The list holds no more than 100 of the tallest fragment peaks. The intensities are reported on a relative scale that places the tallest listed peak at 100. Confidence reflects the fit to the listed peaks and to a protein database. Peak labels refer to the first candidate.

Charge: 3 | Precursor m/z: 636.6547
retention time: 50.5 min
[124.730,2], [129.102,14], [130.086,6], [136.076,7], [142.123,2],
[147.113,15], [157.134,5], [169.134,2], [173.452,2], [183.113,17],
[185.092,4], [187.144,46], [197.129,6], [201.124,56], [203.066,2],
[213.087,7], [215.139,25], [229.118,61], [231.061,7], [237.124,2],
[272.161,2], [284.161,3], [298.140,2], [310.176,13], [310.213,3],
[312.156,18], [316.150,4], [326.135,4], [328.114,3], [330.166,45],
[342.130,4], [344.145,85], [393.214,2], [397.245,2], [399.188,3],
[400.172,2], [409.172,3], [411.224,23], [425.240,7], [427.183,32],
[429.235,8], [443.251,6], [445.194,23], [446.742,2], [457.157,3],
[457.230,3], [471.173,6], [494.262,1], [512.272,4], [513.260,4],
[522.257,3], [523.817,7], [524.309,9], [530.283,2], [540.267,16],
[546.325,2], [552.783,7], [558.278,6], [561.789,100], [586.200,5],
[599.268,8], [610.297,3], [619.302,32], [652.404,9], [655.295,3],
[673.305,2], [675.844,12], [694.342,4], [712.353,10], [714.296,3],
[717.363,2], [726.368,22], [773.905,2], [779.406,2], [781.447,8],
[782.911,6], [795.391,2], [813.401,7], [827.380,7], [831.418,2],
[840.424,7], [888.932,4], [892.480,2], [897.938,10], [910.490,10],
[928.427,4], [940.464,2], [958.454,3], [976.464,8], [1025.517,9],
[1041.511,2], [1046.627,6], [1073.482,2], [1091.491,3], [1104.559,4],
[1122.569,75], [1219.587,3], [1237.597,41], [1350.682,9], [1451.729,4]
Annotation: 147.11 (y1) | 310.18 (y2) | 411.22 (y3) | 524.31 (y4) | 652.40 (y5) | 781.45 (y6) | 910.49 (y7) | 1025.52 (y8) | 513.26 (y8^2) | 1122.57 (y9) | 561.79 (y9^2) | 1237.60 (y10) | 619.30 (y10^2) | 1350.68 (y11) | 675.84 (y11^2) | 1451.73 (y12) | 726.37 (y12^2) | 782.91 (y13^2) | 840.42 (y14^2) | 897.94 (y15^2) | 229.12 (b2) | 344.15 (b3) | 457.23 (b4) | 558.28 (b5) | 129.10 (y1-18) | 130.09 (y1-17) | 393.21 (y3-18) | 892.48 (y7-18) | 446.74 (y7-18^2) | 1104.56 (y9-18) | 552.78 (y9-18^2) | 1219.59 (y10-18) | 610.30 (y10-18^2) | 717.36 (y12-18^2) | 773.91 (y13-18^2) | 831.42 (y14-18^2) | 888.93 (y15-18^2) | 326.14 (b3-18) | 540.27 (b5-18) | 201.12 (a2) | 316.15 (a3) | 429.24 (a4) | 530.28 (a5) | 185.09 (DP-28 internal) | 187.14 (LT-28 internal) | 197.13 (LT-18 internal) | 203.07 (DD-28 internal) | 213.09 (DP internal) | 215.14 (LT internal) | 231.06 (DD internal) | 312.16 (DLT-18 internal) | 328.11 (DPD internal) | 330.17 (DLT internal) | 342.13 (PDE internal) | 443.25 (DLTI internal) | 445.19 (DDLT internal) | 457.16 (DPDE internal) | 471.17 (PDEE internal) | 599.27 (PDEEK internal) | 712.35 (PDEEKI internal) | 136.08 (imm(Y))
Leading candidate: IDDLTIDPDEEKITYK 99%
Formula: C84H134N18O32
Calculated monoisotopic mass: 1906.9412 Da
Precursor mass error: +0.6 ppm
Explained intensity: 85%
Cleavages seen: 15 of 15
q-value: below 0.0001
From protein: Two-component system response regulator (SMUL_0314, A0AA86AJC0)
Location: 126-141
Organism: Sulfurospirillum multivorans
Precursor neutral mass: 1906.942 Da

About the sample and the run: Species in the dataset: Sulfurospirillum multivorans and Sulfurospirillum cavolei NBRC 109482. The sample: material: cells; extract: crude extract, short SDS gel cleanup. Peptides were produced with trypsin as the protease. Tandem mass spectra were obtained on Orbitrap Fusion by means of HCD fragmentation.